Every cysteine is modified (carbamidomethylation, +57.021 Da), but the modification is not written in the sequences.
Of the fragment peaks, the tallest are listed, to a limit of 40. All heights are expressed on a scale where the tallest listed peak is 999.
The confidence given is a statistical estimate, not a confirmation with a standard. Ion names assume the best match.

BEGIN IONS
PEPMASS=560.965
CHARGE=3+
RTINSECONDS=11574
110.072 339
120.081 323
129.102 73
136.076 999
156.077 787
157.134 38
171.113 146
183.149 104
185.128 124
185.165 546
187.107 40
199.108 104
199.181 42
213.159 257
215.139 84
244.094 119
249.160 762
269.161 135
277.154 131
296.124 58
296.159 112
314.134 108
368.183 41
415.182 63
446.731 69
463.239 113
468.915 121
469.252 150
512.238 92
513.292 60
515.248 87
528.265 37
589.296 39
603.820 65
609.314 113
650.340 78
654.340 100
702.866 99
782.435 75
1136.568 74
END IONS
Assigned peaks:
  110.072 imm. H
  136.076 imm. Y
  156.077 y(1)
  171.113 internal-PT-CO
  199.108 internal-PT
  215.139 internal-TL
  249.160 a(2)
  269.161 y(2)
  277.154 b(2)
  296.124 internal-PTD-H2O
  314.134 internal-PTD
  415.182 internal-PTDT
  468.915 y(12)+++
  469.252 y(12)+++ M+1
  513.292 y(4)
  528.265 internal-PTDTL
  603.820 y(10)++
  650.340 y(5)
  654.340 y(11)++
  702.866 y(12)++
Leading candidate: YLPTDTLLNHMLIH (confidence 99%)
Mods: none
Formula: C77H121N19O21S
Calculated monoisotopic mass: 1679.8705 Da
Explained intensity: 64%
Bond coverage: 7 of 13
Source protein: Activity-dependent neuroprotector homeobox protein (ADNP, Q9H2P0)
Protein's organism: Homo sapiens
Observed mass: 1679.873 Da
Residues the ladder does not order: Y1-L2, D5-N9, M11-L12

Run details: Sample from Homo sapiens. The sample: material: formalin-fixed paraffin-embedded tumor tissue; clinical group: diffuse large B-cell lymphoma; mixed: patient tumor and super-SILAC cell line standard; extract: tryptic peptides, strong anion exchange fractionation. Fragmentation | HCD.